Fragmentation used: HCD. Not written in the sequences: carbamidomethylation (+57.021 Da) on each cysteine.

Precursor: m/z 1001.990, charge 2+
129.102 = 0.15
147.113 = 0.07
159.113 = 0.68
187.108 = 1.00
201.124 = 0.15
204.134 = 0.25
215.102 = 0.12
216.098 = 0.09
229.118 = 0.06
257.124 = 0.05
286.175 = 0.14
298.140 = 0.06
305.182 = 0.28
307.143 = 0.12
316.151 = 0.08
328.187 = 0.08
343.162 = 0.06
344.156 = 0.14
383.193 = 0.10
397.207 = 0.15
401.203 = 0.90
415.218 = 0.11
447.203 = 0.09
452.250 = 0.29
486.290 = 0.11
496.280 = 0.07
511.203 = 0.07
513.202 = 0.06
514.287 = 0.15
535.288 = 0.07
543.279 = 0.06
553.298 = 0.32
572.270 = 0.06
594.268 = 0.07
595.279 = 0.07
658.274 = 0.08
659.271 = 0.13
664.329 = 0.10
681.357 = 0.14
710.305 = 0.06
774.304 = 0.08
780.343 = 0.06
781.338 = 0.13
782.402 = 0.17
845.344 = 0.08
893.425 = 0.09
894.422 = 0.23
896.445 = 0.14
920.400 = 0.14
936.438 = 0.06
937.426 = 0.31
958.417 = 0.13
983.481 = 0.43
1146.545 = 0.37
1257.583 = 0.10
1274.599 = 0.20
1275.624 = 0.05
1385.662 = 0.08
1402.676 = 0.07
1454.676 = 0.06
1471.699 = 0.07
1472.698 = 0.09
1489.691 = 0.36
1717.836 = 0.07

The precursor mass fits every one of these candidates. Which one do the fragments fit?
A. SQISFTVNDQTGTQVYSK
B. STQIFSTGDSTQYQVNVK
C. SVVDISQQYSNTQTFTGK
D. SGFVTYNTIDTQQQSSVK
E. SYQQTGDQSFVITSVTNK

C, sequence SVVDISQQYSNTQTFTGK. b and y ions matched to peaks: 6 for A, 3 for B, 16 for C, 2 for D and 1 for E.

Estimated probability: 99%
Labelled peaks: y1 +K (147.113) | y2 +G (204.134) | y3 +T (305.182) | y4 +F (452.250) | y5 +T (553.298) | y6 +Q (681.357) | y7 +T (782.402) | y8 +N (896.445) | y9 +S (983.481) | y10 +Y (1146.545) | y11 +Q (1274.599) | y13 +SQ (1489.691) | b2 +SV (187.108) | b3 +V (286.175) | b4 +D (401.203) | b5 +I (514.287) | y1-H2O (129.102) | y5-H2O (535.288) | y6-NH3 (664.329) | y11-NH3 (1257.583) | b4-H2O (383.193) | b5-H2O (496.280) | a2 (159.113) | a5 (486.290) | internal IS (201.124) | internal VD (215.102) | internal SQ (216.098) | internal DI (229.118) | internal QQ (257.124) | internal DIS-H2O (298.140) | internal DIS (316.151) | internal VDI (328.187) | internal SQQ (344.156) | internal VDIS (415.218)